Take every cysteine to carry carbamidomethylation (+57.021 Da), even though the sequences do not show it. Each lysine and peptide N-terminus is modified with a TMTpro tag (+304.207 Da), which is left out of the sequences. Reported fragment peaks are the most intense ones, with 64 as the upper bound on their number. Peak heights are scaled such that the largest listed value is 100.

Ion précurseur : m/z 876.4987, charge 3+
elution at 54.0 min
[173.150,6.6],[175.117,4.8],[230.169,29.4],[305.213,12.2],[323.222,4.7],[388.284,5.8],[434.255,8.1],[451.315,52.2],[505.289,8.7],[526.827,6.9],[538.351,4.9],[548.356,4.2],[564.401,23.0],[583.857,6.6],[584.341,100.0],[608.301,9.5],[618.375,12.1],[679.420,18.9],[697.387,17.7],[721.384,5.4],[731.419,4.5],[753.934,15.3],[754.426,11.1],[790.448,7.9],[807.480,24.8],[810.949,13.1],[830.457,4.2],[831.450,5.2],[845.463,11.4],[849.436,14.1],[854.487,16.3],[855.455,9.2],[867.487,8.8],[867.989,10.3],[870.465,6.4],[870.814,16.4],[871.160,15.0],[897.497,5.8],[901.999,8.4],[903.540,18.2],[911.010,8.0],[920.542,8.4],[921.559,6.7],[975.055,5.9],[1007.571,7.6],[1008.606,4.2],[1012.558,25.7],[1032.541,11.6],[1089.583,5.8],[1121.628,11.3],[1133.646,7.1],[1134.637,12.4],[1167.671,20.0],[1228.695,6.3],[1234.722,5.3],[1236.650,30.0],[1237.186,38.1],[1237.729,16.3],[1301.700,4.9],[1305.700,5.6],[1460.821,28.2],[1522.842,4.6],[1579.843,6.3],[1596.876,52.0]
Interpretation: SKVEDPEINSIQDIK (99%)
Modified residues: only the fixed ones | Formula: C97[13C]21H198N22[15N]6O37 | Theoretical neutral mass: 2626.4999 Da | Share of listed intensity explained: 48% | Bond coverage: 9 of 14 | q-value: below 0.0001 | Residues the ladder does not order: S1-E4, P6-E7, S10-I11
Explained peaks:
[173.150,6.6] none,[175.117,4.8] none,[230.169,29.4] none,[305.213,12.2] whole tag,[323.222,4.7] none,[388.284,5.8] none,[434.255,8.1] none,[451.315,52.2] y1,[505.289,8.7] none,[526.827,6.9] b4²⁺,[538.351,4.9] none,[548.356,4.2] none,[564.401,23.0] y2,[583.857,6.6] none,[584.341,100.0] b5²⁺,[608.301,9.5] none,[618.375,12.1] none,[679.420,18.9] y3,[697.387,17.7] b7²⁺,[721.384,5.4] none,[731.419,4.5] none,[753.934,15.3] b8²⁺,[754.426,11.1] none,[790.448,7.9] y4-NH3,[807.480,24.8] y4,[810.949,13.1] b9²⁺,[830.457,4.2] none,[831.450,5.2] none,[845.463,11.4] b10-H2O²⁺,[849.436,14.1] none,[854.487,16.3] none,[855.455,9.2] none,[867.487,8.8] none,[867.989,10.3] none,[870.465,6.4] none,[870.814,16.4] precursor-NH3³⁺,[871.160,15.0] none,[897.497,5.8] none,[901.999,8.4] b11-H2O²⁺,[903.540,18.2] y5-NH3,[911.010,8.0] b11²⁺,[920.542,8.4] none,[921.559,6.7] none,[975.055,5.9] b12²⁺,[1007.571,7.6] none,[1008.606,4.2] none,[1012.558,25.7] none,[1032.541,11.6] b13²⁺,[1089.583,5.8] none,[1121.628,11.3] y7,[1133.646,7.1] none,[1134.637,12.4] none,[1167.671,20.0] b5,[1228.695,6.3] none,[1234.722,5.3] y8,[1236.650,30.0] none,[1237.186,38.1] none,[1237.729,16.3] none,[1301.700,4.9] none,[1305.700,5.6] none,[1460.821,28.2] y10,[1522.842,4.6] none,[1579.843,6.3] none,[1596.876,52.0] none

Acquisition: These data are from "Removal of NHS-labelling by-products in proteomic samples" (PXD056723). The study's record names Homo sapiens and Bos taurus. Tryptic digests labelled with TMTpro, quenched/treated with Tris, hydroxylamine or methylamine (or methanol, ammonium hydroxide for protein mix, 3 h); channels pooled and phosphopeptides enriched with magnetic Zr IMAC beads; LC-MS/MS on Orbitrap Ascend. Recorded for this sample: strain: Expi293; material: cell line tryptic peptides; treatment: Tris quench. Digestion was done with trypsin. How were the spectra acquired? On Orbitrap Ascend, using HCD.